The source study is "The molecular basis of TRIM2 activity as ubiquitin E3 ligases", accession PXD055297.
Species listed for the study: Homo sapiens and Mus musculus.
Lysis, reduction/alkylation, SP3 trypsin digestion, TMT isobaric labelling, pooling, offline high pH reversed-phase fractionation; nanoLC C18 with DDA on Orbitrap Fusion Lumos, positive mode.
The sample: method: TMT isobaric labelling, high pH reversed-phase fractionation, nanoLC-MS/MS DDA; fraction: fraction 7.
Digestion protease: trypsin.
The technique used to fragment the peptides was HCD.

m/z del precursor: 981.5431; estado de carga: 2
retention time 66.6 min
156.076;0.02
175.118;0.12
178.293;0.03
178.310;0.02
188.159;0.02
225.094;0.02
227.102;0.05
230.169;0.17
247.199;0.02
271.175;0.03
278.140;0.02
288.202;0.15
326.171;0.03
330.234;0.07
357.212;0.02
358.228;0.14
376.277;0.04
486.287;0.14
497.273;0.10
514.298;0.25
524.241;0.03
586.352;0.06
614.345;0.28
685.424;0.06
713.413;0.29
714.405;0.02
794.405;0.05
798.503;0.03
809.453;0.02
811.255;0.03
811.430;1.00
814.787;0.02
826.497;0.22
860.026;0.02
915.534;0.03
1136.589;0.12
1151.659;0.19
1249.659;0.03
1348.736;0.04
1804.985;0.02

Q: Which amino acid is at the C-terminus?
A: Arginine, written R.

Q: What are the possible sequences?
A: (tmt)-QQQVLPLDPAEPEIR (firm)

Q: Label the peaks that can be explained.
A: 175.118 [y1], 227.102 [internal EP], 230.169 [cleaved tag], 271.175 [y2-NH3], 288.202 [y2], 326.171 [internal PLD], 330.234 [a1], 358.228 [b1], 486.287 [b2], 497.273 [y4-NH3], 514.298 [y4], 586.352 [a3], 614.345 [b3], 713.413 [b4], 794.405 [y7-NH3], 798.503 [a5], 811.430 [y7], 826.497 [b5], 1136.589 [y10], 1151.659 [b8], 1348.736 [y12]

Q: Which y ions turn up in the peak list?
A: y1, y2, y4, y7, y10 and y12.

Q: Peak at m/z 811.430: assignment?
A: At m/z 811.430: y7, corresponding to the last 7 residues (PAEPEIR), charge 1+.

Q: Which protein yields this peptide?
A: Retinoic acid-induced protein 1 (RAI1, Q7Z5J4, Homo sapiens), residues 1562 to 1576; it is shared, with other genes numbering 1.

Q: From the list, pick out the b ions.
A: b1, b2, b3, b4, b5 and b8.